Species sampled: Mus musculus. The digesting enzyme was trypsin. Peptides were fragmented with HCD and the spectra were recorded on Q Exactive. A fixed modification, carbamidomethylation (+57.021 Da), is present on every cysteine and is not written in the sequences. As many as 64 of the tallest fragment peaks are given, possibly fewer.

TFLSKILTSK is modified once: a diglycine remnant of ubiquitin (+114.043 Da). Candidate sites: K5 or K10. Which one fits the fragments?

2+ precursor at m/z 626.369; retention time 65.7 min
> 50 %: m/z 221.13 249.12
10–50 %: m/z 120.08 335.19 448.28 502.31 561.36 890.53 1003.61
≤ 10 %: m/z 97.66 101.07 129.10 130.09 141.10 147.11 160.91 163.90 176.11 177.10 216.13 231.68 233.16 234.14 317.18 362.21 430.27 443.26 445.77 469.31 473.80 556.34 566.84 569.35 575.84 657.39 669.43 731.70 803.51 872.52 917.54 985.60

Assigned site K5: TFLSK(+114.04)ILTSK. Modification at K5 explains y(3) at 335.19, y(4) at 448.28 and y(5) at 561.36; modification at K10 does not.

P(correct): 99%
Matched peaks:
ion	m/z
F immonium	120.08
y(1)-H2O	129.10
y(1)-NH3	130.09
y(1)	147.11
y(2)-H2O	216.13
a(2)	221.13
y(2)	234.14
b(2)	249.12
y(3)-H2O	317.18
y(3)	335.19
b(3)	362.21
y(4)-H2O	430.27
internal-LSK(+114.04)	443.26
y(7)++	445.77
y(4)	448.28
internal-K(+114.04)IL	469.31
y(8)++	502.31
internal-LSK(+114.04)I	556.34
y(5)	561.36
y(9)-H2O++	566.84
y(9)++	575.84
y(6)	803.51
y(7)-H2O	872.52
y(7)	890.53
b(7)	917.54
y(8)-H2O	985.60
y(8)	1003.61